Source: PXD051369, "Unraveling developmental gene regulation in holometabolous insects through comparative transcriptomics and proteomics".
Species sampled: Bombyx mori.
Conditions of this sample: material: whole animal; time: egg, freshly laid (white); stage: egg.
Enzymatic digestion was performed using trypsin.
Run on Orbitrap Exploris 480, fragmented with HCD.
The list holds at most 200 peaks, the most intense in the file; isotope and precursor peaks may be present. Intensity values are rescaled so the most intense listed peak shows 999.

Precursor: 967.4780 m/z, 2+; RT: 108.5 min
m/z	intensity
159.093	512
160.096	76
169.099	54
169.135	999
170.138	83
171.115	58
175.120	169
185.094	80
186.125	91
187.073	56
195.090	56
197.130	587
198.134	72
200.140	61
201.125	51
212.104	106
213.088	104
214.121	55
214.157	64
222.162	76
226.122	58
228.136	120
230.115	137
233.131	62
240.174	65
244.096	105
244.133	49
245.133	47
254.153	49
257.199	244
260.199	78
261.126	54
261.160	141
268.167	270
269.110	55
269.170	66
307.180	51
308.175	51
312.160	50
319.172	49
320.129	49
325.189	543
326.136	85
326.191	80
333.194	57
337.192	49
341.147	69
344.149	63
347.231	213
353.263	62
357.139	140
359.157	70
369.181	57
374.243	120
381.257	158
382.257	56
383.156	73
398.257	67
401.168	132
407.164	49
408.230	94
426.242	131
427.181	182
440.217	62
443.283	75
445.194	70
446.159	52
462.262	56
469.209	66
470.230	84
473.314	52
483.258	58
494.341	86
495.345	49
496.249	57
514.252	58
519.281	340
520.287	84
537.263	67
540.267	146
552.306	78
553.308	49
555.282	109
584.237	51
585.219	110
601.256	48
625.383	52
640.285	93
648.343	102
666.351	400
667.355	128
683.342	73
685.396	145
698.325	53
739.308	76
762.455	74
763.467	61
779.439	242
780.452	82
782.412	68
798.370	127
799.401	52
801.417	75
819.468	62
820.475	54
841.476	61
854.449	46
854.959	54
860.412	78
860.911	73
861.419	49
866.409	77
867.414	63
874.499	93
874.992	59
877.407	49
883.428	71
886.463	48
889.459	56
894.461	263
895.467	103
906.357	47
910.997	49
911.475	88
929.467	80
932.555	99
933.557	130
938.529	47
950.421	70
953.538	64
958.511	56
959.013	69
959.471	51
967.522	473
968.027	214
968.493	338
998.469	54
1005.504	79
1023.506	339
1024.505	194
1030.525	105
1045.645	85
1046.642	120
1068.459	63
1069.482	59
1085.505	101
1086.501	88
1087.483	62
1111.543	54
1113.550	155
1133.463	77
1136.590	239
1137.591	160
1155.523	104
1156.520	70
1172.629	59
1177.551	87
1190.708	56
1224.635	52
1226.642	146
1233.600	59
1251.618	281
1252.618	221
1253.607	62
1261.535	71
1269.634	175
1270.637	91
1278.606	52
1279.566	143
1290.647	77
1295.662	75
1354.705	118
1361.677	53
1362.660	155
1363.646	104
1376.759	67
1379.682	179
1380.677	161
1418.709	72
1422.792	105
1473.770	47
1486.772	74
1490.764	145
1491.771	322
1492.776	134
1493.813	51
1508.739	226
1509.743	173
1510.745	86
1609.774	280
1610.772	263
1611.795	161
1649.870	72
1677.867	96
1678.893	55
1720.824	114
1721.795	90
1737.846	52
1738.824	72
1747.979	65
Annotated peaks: 169.14 -> a2, 170.14 -> a2 iso1, 197.13 -> b2, 198.13 -> b2 iso1, 200.14 -> int VQ-CO, 201.13 -> int SL, 212.10 -> int QT-H2O, 228.14 -> int VQ, 230.12 -> int QT, 244.10 -> int QD, 260.20 -> y2, 261.16 -> int IF, 307.18 -> b3-H2O, 320.13 -> int FGD, 325.19 -> b3, 326.19 -> b3 iso1, 341.15 -> int QTE-H2O, 347.23 -> y3, 359.16 -> int QTE, 408.23 -> b4-H2O, 426.24 -> b4, 462.26 -> y4, 519.28 -> y5, 520.29 -> y5 iso1, 555.28 -> b5, 648.34 -> y6-H2O, 666.35 -> y6, 667.36 -> y6 iso1, 683.34 -> b6, 779.44 -> y7, 798.37 -> b7, 860.41 -> y15-H2O++, 860.91 -> y15-H2O++ iso1, 861.42 -> y15-H2O++ iso2, 894.46 -> y8, 895.47 -> y8 iso1, 1005.50 -> y9-H2O, 1023.51 -> y9, 1024.51 -> y9 iso1, 1136.59 -> y10, 1137.59 -> y10 iso1, 1155.52 -> b10, 1156.52 -> b10 iso1, 1233.60 -> y11-H2O, 1251.62 -> y11, 1252.62 -> y11 iso1, 1361.68 -> y12-H2O, 1362.66 -> y12-NH3, 1379.68 -> y12, 1380.68 -> y12 iso1, 1609.77 -> y14, 1610.77 -> y14 iso1, 1737.85 -> y15
Peptide call: PVQTEQDIEDIFGDSLK 99%
Theoretical neutral mass: 1932.9317 Da | Mass error: +5.1 ppm | Intensity explained: 40% | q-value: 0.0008 | Source protein: Egg-specific protein (693022, Q17219) | Location: 143-159 | Organism: Bombyx mori | Neutral mass: 1932.941 Da | Termini: one end was not made by the enzyme